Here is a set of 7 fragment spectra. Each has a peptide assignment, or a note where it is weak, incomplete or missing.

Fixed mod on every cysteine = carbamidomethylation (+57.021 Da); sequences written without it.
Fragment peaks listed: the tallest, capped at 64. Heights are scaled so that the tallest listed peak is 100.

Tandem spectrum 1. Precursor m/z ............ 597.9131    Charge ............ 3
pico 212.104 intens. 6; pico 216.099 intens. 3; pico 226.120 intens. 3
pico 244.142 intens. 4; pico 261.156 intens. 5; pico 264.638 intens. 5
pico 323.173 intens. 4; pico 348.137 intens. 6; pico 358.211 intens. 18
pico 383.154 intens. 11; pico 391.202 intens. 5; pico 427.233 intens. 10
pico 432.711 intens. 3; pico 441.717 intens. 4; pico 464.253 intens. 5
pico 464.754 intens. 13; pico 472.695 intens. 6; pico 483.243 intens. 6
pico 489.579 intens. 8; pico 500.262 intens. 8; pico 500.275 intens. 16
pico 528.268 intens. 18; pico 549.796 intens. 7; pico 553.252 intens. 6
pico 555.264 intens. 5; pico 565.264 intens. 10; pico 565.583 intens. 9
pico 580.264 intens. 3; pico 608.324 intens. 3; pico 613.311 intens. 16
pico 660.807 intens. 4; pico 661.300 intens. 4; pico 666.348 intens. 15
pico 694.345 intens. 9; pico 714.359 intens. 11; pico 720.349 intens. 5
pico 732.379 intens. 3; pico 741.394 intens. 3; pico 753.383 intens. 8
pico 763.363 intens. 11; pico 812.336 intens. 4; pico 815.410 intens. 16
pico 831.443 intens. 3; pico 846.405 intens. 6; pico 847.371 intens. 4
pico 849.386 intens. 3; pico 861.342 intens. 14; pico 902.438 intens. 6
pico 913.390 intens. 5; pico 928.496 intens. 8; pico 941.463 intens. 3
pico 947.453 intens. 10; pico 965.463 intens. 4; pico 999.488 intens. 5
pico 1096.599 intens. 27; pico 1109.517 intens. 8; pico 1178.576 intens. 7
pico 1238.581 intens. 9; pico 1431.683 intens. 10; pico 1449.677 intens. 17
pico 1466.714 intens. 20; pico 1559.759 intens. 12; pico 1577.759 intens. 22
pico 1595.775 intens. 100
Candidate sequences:
* SRFHS(+79.97)PSTTWS(+79.97)PNK (0.98)
Calculated monoisotopic mass: 1790.7179 Da
Intensity explained: 28%
Order not shown by the fragments: S1-R2, F3-H4, P6-S7, T9-S11, N13-K14
Fragment assignments:
358.211: y(3)
528.268: b(4)
500.275: a(4)
613.311: y(5)-H3PO4
815.410: y(7)-H3PO4
861.342: b(7)-H2O
714.359: y(6)-H3PO4
427.233: y(4)-H3PO4
694.345: b(6)-H3PO4
348.137: b(5)^2
902.438: y(8)-H3PO4
261.156: y(2)
913.390: y(7)
999.488: y(9)-H3PO4
264.638: b(4)^2
244.142: b(2)
441.717: b(8)-H3PO4^2
812.336: y(6)

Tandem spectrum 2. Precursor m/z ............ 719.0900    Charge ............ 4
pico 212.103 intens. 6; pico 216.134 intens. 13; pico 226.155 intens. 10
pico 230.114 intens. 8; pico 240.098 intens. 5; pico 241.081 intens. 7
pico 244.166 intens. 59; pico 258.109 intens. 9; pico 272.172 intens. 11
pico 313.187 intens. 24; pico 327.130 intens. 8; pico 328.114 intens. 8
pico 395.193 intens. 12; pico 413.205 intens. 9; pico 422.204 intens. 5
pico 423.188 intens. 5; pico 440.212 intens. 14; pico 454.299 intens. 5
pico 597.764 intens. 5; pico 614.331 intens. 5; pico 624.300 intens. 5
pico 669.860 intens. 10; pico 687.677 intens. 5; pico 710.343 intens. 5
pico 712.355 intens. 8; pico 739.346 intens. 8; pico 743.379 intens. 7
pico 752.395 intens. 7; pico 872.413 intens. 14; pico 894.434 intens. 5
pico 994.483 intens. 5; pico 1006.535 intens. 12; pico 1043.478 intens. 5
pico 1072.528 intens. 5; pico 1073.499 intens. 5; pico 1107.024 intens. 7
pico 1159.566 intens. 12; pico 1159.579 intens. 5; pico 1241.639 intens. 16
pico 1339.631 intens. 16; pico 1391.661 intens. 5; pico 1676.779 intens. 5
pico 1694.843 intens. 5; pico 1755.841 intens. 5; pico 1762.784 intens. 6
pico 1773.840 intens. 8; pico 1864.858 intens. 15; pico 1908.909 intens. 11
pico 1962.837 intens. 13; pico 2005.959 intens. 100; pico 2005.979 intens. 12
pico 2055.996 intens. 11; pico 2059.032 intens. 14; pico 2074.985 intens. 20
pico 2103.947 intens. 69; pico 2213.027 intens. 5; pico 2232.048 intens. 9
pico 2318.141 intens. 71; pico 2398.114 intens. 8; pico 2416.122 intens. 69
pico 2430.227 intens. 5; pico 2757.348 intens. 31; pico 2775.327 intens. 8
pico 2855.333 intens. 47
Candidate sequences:
* QESIPSKPS(+79.97)QDRPPSSSLEECPIPK (0.40)
* QESIPSKPSQDRPPS(+79.97)SSLEECPIPK (0.40)
* QESIPS(+79.97)KPSQDRPPSSSLEECPIPK (0.10)
Fragment assignments, assuming the first:
2005.959: y(18)-H3PO4
2318.141: y(21)-H3PO4
2103.947: y(18)
2416.122: y(21)
244.166: y(2)
313.187: int PSK
440.212: b(4)-H2O
872.413: y(7)
216.134: int SK
1159.566: y(10)
1908.909: y(17)-H3PO4
226.155: y(2)-H2O
258.109: b(2)
2232.048: y(19)
2398.114: y(21)-H2O
712.355: y(13)-NH3^2
328.114: b(3)-NH3
230.114: a(2)
327.130: b(3)-H2O
743.379: y(6)
752.395: b(7)-H2O
241.081: b(2)-NH3
624.300: b(6)-H2O
454.299: y(4)
614.331: y(5)
1043.478: y(18)-H2O^2
1159.579: y(21)-H3PO4^2
1072.528: y(9)
240.098: b(2)-H2O

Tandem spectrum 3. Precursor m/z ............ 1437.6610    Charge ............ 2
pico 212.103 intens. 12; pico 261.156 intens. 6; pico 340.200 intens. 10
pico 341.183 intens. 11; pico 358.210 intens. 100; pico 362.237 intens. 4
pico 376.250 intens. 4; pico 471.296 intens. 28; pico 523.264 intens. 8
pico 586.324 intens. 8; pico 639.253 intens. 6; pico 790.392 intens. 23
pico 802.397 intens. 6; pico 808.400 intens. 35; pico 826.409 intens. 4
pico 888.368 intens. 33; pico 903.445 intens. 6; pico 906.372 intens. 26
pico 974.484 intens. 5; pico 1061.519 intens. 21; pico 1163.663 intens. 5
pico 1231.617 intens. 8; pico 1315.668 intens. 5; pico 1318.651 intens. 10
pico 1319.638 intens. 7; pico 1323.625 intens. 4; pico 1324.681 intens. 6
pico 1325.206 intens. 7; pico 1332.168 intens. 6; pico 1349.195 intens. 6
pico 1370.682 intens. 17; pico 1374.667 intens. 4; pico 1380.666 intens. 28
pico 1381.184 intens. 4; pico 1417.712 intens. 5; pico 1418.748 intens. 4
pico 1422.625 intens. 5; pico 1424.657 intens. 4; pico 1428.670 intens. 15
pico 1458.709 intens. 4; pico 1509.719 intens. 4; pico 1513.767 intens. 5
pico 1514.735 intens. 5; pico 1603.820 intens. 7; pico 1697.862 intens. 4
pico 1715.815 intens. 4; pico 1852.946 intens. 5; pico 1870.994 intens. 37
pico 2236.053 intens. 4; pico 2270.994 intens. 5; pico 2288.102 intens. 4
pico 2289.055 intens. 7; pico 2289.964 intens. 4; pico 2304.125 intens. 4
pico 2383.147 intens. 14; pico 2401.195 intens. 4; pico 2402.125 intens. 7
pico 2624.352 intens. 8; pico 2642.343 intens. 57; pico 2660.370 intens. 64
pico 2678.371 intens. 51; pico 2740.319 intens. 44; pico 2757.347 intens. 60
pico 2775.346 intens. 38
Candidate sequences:
* EVS(+79.97)SRPST(+79.97)PGLSVVSGISATSEDIPNK (0.45)
* EVSS(+79.97)RPST(+79.97)PGLSVVSGISATSEDIPNK (0.30)
* EVS(+79.97)SRPS(+79.97)TPGLSVVSGISATSEDIPNK (0.10)
* EVSS(+79.97)RPS(+79.97)TPGLSVVSGISATSEDIPNK (0.10)
Fragment assignments, assuming the first:
358.210: y(3)
1870.994: y(19)
471.296: y(4)
906.372: b(8)-H3PO4
1061.519: y(10)
1428.670: precursor-H2O^2
341.183: y(3)-NH3
1318.651: y(13)
340.200: y(3)-H2O
586.324: y(5)
1231.617: y(12)
1603.820: y(16)
802.397: y(7)
261.156: y(2)
639.253: b(5)
903.445: y(8)
2270.994: b(22)-H2O
1852.946: y(19)-H2O
1417.712: y(14)
974.484: y(9)
2236.053: y(22)
1323.625: y(25)^2
1715.815: b(17)-H3PO4
1458.709: b(14)-H3PO4

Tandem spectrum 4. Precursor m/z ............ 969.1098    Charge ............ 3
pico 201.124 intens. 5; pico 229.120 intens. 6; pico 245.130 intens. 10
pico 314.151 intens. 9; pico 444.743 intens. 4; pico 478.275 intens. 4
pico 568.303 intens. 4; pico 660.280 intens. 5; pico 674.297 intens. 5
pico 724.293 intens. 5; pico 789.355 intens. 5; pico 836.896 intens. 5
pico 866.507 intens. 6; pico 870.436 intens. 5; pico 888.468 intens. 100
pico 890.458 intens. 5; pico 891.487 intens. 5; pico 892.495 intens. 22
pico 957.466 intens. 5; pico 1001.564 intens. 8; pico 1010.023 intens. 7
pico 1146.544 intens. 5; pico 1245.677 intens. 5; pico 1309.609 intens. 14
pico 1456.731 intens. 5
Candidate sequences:
* VSTTTDS(+79.97)PVSPAQAAS(+79.97)PFIPLDELSSK (0.40)
* VSTTTDSPVS(+79.97)PAQAAS(+79.97)PFIPLDELSSK (0.20)
* VSTTTDS(+79.97)PVS(+79.97)PAQAASPFIPLDELSSK (0.05)
* VS(+79.97)TTTDSPVSPAQAAS(+79.97)PFIPLDELSSK (0.05)
Fragment assignments, assuming the first:
888.468: y(8)
1309.609: y(24)^2
245.130: int PF
1001.564: y(9)
1010.023: y(19)-H2O^2
229.120: int LD
674.297: b(7)-H3PO4
201.124: int LS
957.466: b(10)-H3PO4
870.436: b(9)-H3PO4
1245.677: y(11)
444.743: y(8)^2
568.303: int PLDEL

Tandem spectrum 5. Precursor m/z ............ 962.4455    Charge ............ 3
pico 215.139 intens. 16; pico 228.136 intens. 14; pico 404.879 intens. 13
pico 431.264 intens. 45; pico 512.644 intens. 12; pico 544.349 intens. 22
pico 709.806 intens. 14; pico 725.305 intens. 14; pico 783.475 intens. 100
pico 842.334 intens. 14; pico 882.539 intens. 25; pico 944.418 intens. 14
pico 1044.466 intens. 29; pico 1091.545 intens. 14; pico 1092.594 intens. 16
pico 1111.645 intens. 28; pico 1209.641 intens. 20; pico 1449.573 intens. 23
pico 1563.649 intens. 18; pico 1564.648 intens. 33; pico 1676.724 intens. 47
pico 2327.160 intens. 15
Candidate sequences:
* ITNDAREDEM(+15.99)EENLTQVGS(+79.97)ILGNLK (0.90)
Calculated monoisotopic mass: 2884.3161 Da
Intensity explained: 85%
Order not shown by the fragments: I1-T2, N3-E9, M10-E12, T15-I20, G22-K25
Fragment assignments:
783.475: y(8)-H3PO4
1676.724: b(14)
431.264: y(4)
1564.648: b(13) 13C
1044.466: b(9)
1111.645: y(11)-H3PO4
882.539: y(9)-H3PO4
1449.573: b(12)
544.349: y(5)
1209.641: y(11)
1563.649: b(13)
215.139: b(2)
944.418: b(16)-H2O^2
228.136: int NL
1091.545: y(10)-NH3
725.305: b(12)^2

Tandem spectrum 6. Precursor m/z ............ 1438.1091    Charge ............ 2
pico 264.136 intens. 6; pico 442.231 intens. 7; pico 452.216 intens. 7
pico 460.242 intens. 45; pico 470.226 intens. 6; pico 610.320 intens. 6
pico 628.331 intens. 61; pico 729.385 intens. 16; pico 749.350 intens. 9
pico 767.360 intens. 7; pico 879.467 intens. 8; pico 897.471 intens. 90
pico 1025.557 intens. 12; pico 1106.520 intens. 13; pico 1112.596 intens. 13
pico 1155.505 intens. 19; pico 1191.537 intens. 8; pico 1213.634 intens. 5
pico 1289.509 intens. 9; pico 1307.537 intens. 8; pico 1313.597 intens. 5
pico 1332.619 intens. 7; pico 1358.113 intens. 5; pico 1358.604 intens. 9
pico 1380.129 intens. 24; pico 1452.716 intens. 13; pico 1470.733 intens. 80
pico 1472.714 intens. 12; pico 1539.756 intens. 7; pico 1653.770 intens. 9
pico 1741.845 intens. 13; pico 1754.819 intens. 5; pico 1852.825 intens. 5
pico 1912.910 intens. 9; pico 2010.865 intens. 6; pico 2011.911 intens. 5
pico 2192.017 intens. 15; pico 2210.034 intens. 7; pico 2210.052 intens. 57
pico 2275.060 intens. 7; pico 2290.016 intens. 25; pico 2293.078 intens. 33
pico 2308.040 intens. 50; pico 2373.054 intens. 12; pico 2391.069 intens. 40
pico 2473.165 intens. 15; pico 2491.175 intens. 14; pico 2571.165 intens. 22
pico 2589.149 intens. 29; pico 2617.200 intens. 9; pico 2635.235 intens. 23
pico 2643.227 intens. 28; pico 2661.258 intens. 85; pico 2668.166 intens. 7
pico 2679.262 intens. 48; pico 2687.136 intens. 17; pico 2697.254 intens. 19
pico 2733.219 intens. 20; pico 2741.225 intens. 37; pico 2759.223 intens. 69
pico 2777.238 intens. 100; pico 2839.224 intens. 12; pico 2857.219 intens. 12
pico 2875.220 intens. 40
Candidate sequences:
* TSPTT(+79.97)PEASATNS(+79.97)PCTSKPATPAPSEK (0.85)
* TS(+79.97)PTTPEASATNS(+79.97)PCTSKPATPAPSEK (0.05)
Calculated monoisotopic mass: 2874.2032 Da
Intensity explained: 43%
Order not shown by the fragments: T1-S2, P3-T5, P6-A8, S9-A10, T11-S13, P14-C15, P19-A20, P22-A23, P24-K27
Fragment assignments, assuming the first:
897.471: y(9)
1470.733: y(14)
628.331: y(6)
2308.040: y(22)
460.242: y(4)
2391.069: y(23)-H3PO4
2875.220: precursor
2589.149: y(25)-H3PO4
2290.016: y(22)-H2O
2687.136: y(25)
729.385: y(7)
1452.716: y(14)-H2O
1112.596: y(11)
1025.557: y(10)
1912.910: y(19)-H3PO4
879.467: y(9)-H2O
1307.537: b(13)-H3PO4
1539.756: y(15)-H3PO4
767.360: b(8)-H3PO4
442.231: y(4)-H2O
2210.034: y(22)-H3PO4
2010.865: y(19)
470.226: b(5)-H3PO4
610.320: y(6)-H2O
1754.819: y(17)-H3PO4
1852.825: y(17)
1213.634: y(12)

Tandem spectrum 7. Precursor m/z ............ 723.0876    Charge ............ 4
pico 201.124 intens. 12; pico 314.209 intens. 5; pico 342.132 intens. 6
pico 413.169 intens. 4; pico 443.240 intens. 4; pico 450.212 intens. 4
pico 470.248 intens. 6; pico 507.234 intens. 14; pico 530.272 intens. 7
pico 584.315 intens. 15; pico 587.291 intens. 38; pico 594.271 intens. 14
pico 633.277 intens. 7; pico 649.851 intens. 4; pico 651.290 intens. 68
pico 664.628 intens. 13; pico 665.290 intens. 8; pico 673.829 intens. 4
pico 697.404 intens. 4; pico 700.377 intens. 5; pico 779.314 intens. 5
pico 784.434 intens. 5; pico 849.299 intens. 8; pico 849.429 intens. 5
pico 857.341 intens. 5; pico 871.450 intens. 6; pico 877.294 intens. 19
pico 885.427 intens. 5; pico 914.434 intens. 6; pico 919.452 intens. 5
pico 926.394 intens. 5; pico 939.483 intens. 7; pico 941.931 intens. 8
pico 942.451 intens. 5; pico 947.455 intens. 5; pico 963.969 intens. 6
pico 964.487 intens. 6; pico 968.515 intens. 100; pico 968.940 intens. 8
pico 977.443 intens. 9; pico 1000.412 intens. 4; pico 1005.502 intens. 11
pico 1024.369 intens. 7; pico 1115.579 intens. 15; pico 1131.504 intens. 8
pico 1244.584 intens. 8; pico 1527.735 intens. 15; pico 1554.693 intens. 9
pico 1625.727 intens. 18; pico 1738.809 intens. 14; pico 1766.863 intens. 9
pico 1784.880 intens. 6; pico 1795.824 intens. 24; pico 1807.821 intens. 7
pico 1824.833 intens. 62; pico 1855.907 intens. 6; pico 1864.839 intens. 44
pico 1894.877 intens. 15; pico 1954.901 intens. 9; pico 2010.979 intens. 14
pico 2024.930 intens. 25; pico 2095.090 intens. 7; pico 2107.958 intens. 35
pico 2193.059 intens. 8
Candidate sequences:
* LDDS(+79.97)PRGPGQGSGHLAIGSAATLGSGGM(+15.99)AR (0.80)
* LDDSPRGPGQGS(+79.97)GHLAIGSAATLGSGGM(+15.99)AR (0.10)
Fragment assignments, assuming the first:
651.290: y(7)
1864.839: b(19)-H2O
587.291: y(7)-CH4SO
2107.958: b(22)-H2O
2024.930: b(21)
1795.824: b(18)
1625.727: b(16)
1527.735: b(16)-H3PO4
1738.809: b(17)
507.234: y(5)
594.271: y(6)
201.124: a(2)
1554.693: b(15)
1954.901: y(22)-NH3
977.443: b(20)^2
968.940: b(20)-NH3^2
941.931: b(19)^2
633.277: y(7)-H2O
530.272: y(6)-CH4SO
963.969: b(21)-H3PO4^2
1784.880: b(19)-H3PO4
1855.907: b(20)-H3PO4
700.377: y(8)-CH4SO
919.452: y(10)-NH3
885.427: y(20)-NH3^2
849.429: b(18)-H3PO4^2
450.212: y(4)
413.169: b(4)-H3PO4
443.240: y(5)-CH4SO

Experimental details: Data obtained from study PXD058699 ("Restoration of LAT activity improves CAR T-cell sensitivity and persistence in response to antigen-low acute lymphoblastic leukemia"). The sample was sourced from Homo sapiens. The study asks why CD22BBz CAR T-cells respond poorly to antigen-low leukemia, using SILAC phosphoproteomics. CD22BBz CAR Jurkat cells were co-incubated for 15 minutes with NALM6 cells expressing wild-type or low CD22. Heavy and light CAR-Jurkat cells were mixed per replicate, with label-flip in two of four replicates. Digestion: trypsin. The data come from Q Exactive HF-X. Fragment peaks have been charge-reduced to 1+ wherever their charge could be determined.